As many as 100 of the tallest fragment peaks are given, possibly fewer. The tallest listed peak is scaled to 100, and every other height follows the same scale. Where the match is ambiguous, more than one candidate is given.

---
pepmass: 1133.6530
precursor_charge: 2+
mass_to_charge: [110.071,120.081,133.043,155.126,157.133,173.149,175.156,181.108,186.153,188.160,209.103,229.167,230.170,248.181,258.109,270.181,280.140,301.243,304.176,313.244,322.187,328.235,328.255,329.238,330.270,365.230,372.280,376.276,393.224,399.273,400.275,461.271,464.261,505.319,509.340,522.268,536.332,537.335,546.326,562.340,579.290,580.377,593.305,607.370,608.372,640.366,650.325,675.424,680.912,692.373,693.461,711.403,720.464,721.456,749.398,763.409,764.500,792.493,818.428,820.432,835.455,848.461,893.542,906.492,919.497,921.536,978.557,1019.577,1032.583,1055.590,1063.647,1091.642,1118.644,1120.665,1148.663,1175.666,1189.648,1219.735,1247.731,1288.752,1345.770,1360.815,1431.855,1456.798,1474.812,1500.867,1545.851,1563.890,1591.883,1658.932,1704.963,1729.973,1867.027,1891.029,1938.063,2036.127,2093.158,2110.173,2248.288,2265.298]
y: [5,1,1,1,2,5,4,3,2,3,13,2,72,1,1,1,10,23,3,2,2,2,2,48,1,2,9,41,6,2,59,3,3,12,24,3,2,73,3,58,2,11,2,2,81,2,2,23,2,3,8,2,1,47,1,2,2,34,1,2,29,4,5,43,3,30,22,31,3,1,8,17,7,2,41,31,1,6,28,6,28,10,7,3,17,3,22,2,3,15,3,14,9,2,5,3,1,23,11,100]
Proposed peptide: (+229.16)-VAHALAEGLGVIAC(+57.02)IGEK(+229.16) (confidence 0.99)
Mods: a TMT 6/10/11-plex tag on the N-terminus, carbamidomethylation on C14 and a TMT 6/10/11-plex tag on K18 | Theoretical neutral mass: 2265.2921 Da | Matched intensity: 84% | Bond coverage: 17 of 17 | Source protein: Triosephosphate isomerase (TPI1, P60174) | Protein's organism: Homo sapiens
Peak assignments: {"y1": 376.276, "y2": 505.319, "y3": 562.340, "y4": 675.424, "y5": 835.455, "y6": 906.492, "y7": 1019.577, "y8": 1118.644, "y9": 1175.666, "y10": 1288.752, "y11": 1345.770, "y12": 1474.812, "y13": 1545.851, "y14": 1658.932, "y15": 1729.973, "y16": 1867.027, "y17": 1938.063, "b1": 329.238, "b2": 400.275, "b3": 537.335, "b4": 608.372, "b5": 721.456, "b6": 792.493, "b7": 921.536, "b8": 978.557, "b9": 1091.642, "b9++": 546.326, "b10": 1148.663, "b11": 1247.731, "b12": 1360.815, "b12++": 680.912, "b13": 1431.855, "b14": 1591.883, "b15": 1704.963, "b17": 1891.029, "y5-NH3": 818.428, "y12-H2O": 1456.798, "a1": 301.243, "a2": 372.280, "a3": 509.340, "a4": 580.377, "a5": 693.461, "a6": 764.500, "a7": 893.542, "a9": 1063.647, "a10": 1120.665, "a11": 1219.735, "a14": 1563.890, "internal AH-CO": 181.108, "internal AH": 209.103, "internal AEG": 258.109, "internal LGV": 270.181, "internal AHA": 280.140, "internal HAL": 322.187, "internal AHAL": 393.224, "H immonium": 110.071, "C(cam) immonium": 133.043, "tag ion": 230.170}

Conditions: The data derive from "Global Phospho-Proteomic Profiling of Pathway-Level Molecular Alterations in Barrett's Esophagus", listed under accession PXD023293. Species: Homo sapiens. Experimental condition: material: esophageal biopsy; multiplexed: Barrett's esophagus, paired adjacent normal and non-Barrett's control biopsies. Digestion enzyme: trypsin. What were the spectra measured on? Q Exactive HF-X. Note that fragments of known charge are reported as if singly charged.